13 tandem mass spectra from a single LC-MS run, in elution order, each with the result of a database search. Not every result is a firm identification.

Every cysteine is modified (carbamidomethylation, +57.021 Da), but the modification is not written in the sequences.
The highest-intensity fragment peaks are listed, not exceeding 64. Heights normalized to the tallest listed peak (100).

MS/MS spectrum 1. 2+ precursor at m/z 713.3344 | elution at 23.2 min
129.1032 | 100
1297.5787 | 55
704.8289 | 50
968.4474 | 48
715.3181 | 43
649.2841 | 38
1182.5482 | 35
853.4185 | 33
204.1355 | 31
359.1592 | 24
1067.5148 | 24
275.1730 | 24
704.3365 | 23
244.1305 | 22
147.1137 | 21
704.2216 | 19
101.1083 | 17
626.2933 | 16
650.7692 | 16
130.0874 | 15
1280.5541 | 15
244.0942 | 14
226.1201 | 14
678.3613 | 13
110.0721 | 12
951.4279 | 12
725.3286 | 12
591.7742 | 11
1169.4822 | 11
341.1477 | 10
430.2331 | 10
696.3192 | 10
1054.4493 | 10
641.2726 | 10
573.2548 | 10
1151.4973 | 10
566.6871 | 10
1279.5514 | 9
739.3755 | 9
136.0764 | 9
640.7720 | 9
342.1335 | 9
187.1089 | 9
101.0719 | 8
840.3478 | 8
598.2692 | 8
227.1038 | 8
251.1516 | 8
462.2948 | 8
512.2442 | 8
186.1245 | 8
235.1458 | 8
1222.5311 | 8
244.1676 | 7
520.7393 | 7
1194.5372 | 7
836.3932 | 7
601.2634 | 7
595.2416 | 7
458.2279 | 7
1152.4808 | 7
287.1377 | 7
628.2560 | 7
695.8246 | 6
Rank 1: unidentified

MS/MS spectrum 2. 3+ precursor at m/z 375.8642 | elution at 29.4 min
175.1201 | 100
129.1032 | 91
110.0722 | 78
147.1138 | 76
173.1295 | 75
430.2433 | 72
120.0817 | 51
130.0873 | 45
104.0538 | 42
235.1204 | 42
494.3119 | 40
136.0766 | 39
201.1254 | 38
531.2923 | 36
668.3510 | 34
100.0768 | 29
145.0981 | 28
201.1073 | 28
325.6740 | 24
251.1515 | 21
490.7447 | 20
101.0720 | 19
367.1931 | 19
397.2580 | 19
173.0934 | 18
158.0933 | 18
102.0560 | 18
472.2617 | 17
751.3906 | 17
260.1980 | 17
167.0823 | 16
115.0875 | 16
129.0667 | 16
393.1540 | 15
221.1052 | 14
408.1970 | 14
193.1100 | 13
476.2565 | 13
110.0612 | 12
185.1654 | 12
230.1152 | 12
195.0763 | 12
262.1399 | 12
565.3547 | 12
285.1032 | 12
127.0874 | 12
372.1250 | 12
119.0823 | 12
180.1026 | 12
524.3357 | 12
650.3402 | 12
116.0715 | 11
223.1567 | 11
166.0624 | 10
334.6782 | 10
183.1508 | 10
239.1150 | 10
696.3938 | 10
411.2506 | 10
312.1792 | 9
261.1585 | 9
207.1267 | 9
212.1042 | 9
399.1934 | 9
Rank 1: no confident match

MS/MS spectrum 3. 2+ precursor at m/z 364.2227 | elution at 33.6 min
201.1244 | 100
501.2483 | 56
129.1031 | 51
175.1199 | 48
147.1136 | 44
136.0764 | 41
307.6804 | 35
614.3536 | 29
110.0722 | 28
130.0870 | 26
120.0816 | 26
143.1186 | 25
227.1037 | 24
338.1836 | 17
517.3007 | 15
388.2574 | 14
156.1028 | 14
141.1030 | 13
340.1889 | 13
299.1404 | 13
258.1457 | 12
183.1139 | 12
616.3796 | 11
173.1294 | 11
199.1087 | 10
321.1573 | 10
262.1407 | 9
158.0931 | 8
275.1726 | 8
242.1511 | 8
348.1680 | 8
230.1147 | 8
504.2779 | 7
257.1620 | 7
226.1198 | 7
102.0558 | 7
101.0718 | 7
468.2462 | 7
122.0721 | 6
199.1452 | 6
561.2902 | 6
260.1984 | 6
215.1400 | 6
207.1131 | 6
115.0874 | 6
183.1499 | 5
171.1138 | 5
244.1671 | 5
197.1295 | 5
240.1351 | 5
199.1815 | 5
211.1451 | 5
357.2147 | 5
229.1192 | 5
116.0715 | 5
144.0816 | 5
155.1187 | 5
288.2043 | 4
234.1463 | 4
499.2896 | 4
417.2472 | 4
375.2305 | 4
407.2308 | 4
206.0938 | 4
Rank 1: unassigned

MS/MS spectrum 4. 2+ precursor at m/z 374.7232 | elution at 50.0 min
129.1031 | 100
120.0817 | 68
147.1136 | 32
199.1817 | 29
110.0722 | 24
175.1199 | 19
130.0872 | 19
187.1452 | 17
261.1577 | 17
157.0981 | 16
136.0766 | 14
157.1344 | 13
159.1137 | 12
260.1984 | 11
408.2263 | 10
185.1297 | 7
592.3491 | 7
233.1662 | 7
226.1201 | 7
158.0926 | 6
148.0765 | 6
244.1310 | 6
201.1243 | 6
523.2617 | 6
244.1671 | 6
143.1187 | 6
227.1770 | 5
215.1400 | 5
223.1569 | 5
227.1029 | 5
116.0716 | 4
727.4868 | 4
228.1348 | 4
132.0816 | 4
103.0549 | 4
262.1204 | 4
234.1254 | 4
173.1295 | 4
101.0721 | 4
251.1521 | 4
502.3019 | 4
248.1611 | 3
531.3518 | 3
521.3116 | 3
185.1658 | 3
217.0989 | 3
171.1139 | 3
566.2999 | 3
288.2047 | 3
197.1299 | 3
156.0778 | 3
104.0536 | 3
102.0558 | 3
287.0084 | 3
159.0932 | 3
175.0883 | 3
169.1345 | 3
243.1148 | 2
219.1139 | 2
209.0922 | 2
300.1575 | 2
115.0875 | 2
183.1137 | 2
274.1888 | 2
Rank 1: GVALFNK
Assignment confidence: 80%
Runners-up: something else (20%)
Matched peaks: 147.1136: y1, 261.1577: y2, 408.2263: y3, 521.3116: y4, 592.3491: y5, 157.0981: b2, 228.1348: b3, 130.0872: y1-17, 244.1310: y2-17, 129.1031: a2, 143.1187: internal VA-28, 157.1344: internal AL-28, 171.1139: internal VA, 185.1297: internal AL, 234.1254: internal FN-28, 262.1204: internal FN, 120.0817: imm F

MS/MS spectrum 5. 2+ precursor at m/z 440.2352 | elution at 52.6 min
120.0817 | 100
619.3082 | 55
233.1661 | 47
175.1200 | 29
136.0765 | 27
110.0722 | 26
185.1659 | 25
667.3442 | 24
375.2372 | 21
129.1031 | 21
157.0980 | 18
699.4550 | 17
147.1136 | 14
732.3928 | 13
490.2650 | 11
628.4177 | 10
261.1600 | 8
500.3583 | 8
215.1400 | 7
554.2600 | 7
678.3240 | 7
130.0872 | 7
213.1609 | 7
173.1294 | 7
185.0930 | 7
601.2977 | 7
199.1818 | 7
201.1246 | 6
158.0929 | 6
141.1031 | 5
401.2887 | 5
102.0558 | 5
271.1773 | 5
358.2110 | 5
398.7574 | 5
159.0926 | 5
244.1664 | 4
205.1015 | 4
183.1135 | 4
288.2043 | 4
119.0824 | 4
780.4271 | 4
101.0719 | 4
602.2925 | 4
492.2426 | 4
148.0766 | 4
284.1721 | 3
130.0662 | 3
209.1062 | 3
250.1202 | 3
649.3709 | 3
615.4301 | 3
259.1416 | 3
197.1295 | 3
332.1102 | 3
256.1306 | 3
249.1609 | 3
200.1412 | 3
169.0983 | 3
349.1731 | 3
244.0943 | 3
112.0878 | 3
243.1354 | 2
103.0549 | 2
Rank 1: FIEDSLR
Assignment confidence: 98%
Matched peaks: 175.1200: y1, 288.2043: y2, 375.2372: y3, 490.2650: y4, 619.3082: y5, 732.3928: y6, 261.1600: b2, 158.0929: y1-17, 271.1773: y2-17, 358.2110: y3-17, 601.2977: y5-18, 233.1661: a2, 173.1294: internal SL-28, 183.1135: internal SL-18, 201.1246: internal SL, 215.1400: internal IE-28, 243.1354: internal IE, 332.1102: internal EDS, 102.0558: imm E, 112.0878: imm R-17, 120.0817: imm F

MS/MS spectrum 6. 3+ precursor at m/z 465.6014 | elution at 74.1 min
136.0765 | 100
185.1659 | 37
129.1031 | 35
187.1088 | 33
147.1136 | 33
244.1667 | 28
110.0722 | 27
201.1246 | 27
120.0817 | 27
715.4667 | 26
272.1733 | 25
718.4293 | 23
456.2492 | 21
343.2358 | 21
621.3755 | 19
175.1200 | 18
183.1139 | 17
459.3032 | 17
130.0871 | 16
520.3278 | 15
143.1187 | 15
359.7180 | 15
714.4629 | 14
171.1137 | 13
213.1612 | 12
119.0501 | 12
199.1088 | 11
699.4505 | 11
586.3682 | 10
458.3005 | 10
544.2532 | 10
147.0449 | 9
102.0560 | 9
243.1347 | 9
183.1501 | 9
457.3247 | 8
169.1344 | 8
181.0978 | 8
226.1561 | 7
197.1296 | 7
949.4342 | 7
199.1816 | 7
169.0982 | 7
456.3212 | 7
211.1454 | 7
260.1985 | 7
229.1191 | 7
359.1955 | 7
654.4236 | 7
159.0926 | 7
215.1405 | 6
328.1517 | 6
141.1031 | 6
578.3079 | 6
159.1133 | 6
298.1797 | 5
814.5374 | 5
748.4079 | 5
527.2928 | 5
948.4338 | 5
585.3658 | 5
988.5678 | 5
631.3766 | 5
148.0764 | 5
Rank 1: YGGLNVHPSLLPK
Assignment confidence: 65%
Runners-up: something else (35%)
Matched peaks: 147.1136: y1, 244.1667: y2, 654.4236: y6, 129.1031: y1-18, 130.0871: y1-17, 226.1561: y2-18, 110.0722: imm H, 136.0765: imm Y

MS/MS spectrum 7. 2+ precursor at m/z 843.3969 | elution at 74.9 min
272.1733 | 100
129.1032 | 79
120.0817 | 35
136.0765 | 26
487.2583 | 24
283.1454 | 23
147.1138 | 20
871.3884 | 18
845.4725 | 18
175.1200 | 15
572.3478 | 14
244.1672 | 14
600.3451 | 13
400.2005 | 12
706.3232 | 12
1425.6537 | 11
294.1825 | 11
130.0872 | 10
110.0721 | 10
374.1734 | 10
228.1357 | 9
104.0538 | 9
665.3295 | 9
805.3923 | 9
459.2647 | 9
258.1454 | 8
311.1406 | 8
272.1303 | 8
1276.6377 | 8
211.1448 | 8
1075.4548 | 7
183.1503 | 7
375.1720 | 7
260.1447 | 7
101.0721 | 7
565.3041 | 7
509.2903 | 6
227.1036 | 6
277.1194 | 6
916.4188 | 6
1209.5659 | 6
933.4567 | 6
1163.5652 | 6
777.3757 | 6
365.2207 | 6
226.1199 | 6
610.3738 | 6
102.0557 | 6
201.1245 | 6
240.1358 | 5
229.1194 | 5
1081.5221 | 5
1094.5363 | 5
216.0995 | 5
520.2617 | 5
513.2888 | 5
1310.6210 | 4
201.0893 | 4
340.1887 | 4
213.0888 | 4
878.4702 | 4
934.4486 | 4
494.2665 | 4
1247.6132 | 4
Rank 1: MKDTDSEAEIAEAFK isolated at M+1
Assignment confidence: 90%
Matched peaks: 147.1138: y1, 294.1825: y2, 365.2207: y3, 494.2665: y4, 565.3041: y5, 878.4702: y8, 1094.5363: y10, 1209.5659: y11, 1310.6210: y12, 1425.6537: y13, 777.3757: y14(2+), 260.1447: b2, 375.1720: b3, 129.1032: y1-18, 130.0872: y1-17, 102.0557: imm E, 104.0538: imm M, 120.0817: imm F

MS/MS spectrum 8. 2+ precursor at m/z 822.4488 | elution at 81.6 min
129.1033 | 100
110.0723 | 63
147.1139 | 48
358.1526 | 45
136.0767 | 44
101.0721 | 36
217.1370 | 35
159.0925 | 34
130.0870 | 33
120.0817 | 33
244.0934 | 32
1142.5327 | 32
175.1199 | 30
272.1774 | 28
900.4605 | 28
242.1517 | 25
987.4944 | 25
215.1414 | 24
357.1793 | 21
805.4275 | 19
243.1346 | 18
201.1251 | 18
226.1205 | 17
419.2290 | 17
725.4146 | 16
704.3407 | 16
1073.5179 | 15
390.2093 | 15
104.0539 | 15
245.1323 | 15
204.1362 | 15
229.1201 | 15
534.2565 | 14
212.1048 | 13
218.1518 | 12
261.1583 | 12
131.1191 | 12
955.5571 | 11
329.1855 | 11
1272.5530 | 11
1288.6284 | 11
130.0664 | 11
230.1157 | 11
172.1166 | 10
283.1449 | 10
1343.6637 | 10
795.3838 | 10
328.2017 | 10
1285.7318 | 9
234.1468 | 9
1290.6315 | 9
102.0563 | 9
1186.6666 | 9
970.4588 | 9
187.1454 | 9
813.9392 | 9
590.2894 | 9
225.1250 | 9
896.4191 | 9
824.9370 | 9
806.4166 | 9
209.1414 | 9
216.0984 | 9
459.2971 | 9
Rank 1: no confident match

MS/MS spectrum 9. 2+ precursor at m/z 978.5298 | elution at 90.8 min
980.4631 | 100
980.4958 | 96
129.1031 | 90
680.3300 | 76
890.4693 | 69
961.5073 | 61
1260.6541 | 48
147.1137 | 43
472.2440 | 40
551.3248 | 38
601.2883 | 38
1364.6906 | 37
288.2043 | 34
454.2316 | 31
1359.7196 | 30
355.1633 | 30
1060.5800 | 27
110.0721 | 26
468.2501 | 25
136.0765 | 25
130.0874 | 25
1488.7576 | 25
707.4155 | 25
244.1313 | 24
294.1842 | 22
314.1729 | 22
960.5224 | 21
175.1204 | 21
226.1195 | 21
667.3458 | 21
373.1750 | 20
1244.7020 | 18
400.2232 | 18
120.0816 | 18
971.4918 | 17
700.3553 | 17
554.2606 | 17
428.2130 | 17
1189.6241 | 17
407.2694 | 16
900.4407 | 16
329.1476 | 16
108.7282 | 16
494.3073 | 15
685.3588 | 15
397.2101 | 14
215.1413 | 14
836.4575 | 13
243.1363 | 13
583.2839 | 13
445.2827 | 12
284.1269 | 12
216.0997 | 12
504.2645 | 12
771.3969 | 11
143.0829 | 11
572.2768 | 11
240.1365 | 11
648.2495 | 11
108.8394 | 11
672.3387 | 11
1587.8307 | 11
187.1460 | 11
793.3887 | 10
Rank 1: unidentified

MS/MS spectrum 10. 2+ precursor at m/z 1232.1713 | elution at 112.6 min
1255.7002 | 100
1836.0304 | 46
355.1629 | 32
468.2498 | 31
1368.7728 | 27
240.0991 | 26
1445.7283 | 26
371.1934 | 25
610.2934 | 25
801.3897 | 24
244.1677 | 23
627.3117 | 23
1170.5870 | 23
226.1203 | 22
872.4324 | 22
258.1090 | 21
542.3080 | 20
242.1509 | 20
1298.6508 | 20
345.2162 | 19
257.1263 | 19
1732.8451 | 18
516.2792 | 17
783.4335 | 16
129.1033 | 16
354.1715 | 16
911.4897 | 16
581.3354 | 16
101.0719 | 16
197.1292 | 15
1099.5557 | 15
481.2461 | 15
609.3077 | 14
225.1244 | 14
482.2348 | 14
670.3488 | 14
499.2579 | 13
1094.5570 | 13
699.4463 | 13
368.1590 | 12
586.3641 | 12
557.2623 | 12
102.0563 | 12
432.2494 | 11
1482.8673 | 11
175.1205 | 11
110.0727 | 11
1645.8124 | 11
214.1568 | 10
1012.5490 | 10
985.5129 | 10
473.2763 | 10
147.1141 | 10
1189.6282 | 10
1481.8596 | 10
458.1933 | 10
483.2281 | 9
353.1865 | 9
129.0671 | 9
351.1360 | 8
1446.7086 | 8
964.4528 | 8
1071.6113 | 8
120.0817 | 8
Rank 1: no confident match
Seems to contain ions of: QLEQQPQEIIPSGSEVLLQTPK (2+, m/z 1231.67): 147.1141: y1, 242.1509: b2, 244.1677: y2, 345.2162: y3, 371.1934: b3, 627.3117: b5, 1071.6113: y10, 1368.7728: y13, 1481.8596: y14

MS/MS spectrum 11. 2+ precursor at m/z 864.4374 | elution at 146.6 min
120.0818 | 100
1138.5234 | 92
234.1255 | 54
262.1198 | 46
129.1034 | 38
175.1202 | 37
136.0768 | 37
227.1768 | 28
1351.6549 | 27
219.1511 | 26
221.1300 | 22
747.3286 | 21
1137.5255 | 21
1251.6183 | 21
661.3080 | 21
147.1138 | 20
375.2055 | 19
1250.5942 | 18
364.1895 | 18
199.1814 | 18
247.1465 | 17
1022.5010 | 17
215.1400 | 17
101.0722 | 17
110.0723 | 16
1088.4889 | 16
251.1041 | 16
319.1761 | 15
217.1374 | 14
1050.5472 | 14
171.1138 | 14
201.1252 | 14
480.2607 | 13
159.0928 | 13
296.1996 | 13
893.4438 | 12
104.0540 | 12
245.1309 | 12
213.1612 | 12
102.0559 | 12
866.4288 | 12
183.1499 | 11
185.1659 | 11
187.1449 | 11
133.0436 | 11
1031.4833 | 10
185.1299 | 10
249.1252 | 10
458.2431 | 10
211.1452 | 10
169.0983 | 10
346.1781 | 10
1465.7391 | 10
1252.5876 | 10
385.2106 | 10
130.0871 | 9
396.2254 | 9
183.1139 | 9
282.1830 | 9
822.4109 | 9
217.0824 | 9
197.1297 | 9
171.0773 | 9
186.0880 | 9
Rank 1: LLSYLPFFPESDGSR
Assignment confidence: 80%
Runners-up: something else (20%)
Matched peaks: 175.1202: y1, 319.1761: y3, 747.3286: y7, 1138.5234: y10, 1251.6183: y11, 227.1768: b2, 245.1309: y2-17, 296.1996: b3-18, 199.1814: a2, 346.1781: internal LSY-18, 364.1895: internal LSY, 102.0559: imm E, 120.0818: imm F, 136.0768: imm Y

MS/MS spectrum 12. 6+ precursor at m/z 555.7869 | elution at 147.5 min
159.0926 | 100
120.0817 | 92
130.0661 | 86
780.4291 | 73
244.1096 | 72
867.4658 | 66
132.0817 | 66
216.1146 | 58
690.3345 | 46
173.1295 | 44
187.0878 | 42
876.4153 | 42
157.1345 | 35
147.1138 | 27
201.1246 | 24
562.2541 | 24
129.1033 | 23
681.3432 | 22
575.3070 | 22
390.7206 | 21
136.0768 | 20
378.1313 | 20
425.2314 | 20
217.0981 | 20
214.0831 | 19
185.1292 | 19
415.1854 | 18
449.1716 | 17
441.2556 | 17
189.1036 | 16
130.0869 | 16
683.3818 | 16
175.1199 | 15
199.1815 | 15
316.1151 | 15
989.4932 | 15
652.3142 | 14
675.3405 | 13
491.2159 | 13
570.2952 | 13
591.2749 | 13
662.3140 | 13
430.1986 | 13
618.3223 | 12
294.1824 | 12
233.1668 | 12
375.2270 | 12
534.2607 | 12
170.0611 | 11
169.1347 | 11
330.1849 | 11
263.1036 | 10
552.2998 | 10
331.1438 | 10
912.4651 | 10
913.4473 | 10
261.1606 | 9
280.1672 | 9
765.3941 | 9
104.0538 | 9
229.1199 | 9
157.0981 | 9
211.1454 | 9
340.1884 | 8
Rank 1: no confident match
Seems to contain ions of: ALDDFILWDAEVEK (3+, m/z 555.28): 147.1138: y1, 185.1292: b2, 375.2270: y3, 415.1854: b4, 562.2541: b5, 575.3070: y5, 690.3345: y6, 876.4153: y7, 989.4932: y8

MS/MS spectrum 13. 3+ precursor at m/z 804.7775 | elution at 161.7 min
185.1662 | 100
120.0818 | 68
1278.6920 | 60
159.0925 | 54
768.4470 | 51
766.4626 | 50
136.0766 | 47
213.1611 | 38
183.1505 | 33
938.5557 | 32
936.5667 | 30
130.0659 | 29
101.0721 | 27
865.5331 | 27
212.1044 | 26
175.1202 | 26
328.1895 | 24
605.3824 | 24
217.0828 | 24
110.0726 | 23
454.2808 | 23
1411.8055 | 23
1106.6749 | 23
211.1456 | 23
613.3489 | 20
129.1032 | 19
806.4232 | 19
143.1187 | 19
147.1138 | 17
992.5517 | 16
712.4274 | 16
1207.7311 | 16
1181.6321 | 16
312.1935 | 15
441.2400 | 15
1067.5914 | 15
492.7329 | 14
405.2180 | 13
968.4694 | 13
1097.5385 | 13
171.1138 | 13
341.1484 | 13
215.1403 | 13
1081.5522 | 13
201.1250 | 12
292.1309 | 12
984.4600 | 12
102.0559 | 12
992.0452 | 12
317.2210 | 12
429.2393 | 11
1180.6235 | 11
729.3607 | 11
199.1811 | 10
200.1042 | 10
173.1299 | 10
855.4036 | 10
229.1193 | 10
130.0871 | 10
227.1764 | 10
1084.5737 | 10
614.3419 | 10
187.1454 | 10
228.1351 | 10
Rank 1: no peptide assigned

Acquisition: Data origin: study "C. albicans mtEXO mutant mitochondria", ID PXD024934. This sample is of Candida albicans origin. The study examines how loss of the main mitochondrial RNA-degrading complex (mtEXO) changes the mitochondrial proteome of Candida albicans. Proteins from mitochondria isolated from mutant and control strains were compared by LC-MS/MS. Experimental condition: material: isolated mitochondria; extract: FASP trypsin digest. The digesting enzyme was trypsin. These are HCD spectra acquired on LTQ Orbitrap Elite.